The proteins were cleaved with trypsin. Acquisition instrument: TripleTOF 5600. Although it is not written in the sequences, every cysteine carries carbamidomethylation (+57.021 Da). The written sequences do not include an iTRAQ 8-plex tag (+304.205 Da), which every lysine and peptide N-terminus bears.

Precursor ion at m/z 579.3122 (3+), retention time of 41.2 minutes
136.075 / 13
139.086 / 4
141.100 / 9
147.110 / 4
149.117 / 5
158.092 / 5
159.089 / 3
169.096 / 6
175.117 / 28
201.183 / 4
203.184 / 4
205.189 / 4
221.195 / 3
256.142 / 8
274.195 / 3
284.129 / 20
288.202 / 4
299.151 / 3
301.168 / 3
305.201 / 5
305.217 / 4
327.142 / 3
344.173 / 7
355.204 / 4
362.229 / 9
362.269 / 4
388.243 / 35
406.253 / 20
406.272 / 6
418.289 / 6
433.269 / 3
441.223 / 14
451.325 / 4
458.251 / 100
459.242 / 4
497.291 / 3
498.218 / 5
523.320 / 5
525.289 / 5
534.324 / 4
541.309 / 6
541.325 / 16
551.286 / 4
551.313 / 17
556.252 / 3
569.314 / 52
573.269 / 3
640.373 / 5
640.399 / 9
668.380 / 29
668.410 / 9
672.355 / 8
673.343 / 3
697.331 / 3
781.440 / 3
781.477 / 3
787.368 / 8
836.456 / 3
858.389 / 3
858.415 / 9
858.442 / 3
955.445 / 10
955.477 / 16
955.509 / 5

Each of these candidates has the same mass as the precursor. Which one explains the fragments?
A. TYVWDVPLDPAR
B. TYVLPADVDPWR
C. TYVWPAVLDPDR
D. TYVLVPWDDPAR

Candidate B, TYVLPADVDPWR. Count of matched b and y ions: 4 for A, 11 for B, 4 for C and 7 for D.

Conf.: firm, 99%
Fragment annotation: 136.08: Y immonium; 141.10: internal PA-CO; 158.09: y1-NH3; 159.09: W immonium; 169.10: internal PA; 175.12: y1; 344.17: y2-NH3; 406.25: b1; 441.22: y3-NH3; 458.25: y3; 498.22: internal PADVD; 541.33: a2; 551.31: b2-H2O; 556.25: y4-NH3; 569.31: b2; 573.27: y4; 640.40: a3; 668.38: b3; 672.36: y5; 781.48: b4; 787.37: y6; 858.42: y7; 955.48: y8